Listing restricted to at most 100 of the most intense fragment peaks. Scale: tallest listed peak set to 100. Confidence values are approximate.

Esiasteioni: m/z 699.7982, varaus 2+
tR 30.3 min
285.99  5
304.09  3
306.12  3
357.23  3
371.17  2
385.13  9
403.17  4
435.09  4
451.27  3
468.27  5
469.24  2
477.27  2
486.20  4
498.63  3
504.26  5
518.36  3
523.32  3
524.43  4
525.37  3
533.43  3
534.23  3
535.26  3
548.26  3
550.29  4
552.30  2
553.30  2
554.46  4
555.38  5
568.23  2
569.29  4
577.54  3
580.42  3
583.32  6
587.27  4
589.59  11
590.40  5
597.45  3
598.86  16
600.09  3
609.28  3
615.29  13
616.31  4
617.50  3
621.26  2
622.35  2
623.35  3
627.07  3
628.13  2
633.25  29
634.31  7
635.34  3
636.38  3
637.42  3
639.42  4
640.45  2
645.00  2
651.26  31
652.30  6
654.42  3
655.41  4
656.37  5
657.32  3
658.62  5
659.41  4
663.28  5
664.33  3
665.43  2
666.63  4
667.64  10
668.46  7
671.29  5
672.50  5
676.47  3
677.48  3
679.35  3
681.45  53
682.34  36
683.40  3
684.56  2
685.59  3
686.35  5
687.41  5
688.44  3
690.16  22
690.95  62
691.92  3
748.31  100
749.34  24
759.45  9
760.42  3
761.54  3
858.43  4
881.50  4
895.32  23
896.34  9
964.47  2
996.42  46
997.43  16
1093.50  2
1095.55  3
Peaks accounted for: 306.12 is y2 | 550.29 is y4 | 748.31 is y6 | 895.32 is y7 | 996.42 is y8 | 1095.55 is y9 | 598.86 is y10(2+) | 304.09 is b3 | 403.17 is b4 | 504.26 is b5 | 964.47 is b9 | 1093.50 is b10 | 385.13 is b4-H2O | 486.20 is b5-H2O | 633.25 is b6-H2O or y5-H2O | 651.26 is y5 or b6 | 690.95 is precursor-H2O(2+) | 749.34 is y6 13C | 896.34 is y7 13C | 997.43 is y8 13C
Assignment: SDTVTM[Oxidation]PTDEMR (0.99)
Modified residues: oxidation on M6
Theoretical neutral mass: 1397.5803 Da
Mass error: +1.1 ppm
Neutral mass: 1397.582 Da

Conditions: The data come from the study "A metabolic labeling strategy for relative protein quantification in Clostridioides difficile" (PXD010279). The sample was prepared from Clostridioides difficile 630. Cytosolic protein from sonicated cells, 14N sample mixed 1:1 with 15N heavy standard, SDS-PAGE with 10 gel slices, in-gel trypsin digestion, iRT peptides; nanoLC C18 80 min gradient, LTQ Orbitrap Velos Pro, top-20 DDA. Sample details: strain: 630Δerm; material: cells; extract: cytosolic protein fraction; medium: brain heart infusion (BHI) complex medium; time: late exponential phase; internal standard: 15N-labelled cells grown on 15N-CDCM. The protease here was trypsin. MS2 spectra: CID, acquired on LTQ Orbitrap Velos. The fragment scans are low resolution (about ±0.5 m/z).